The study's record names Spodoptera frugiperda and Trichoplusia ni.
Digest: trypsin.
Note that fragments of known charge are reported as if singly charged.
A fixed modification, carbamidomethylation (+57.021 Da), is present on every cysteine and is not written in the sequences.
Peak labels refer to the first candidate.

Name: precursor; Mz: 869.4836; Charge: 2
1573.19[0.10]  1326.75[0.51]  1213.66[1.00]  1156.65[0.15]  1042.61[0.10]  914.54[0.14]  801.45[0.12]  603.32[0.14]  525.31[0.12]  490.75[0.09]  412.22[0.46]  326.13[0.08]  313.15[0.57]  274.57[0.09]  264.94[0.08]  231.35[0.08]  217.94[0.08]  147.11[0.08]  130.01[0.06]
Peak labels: 147.11 = y1+; 525.31 = y4+; 1213.66 = b11+; 1326.75 = b12+
Plausible peptides:
#1 VTSIVTQNVDRLHQK, weak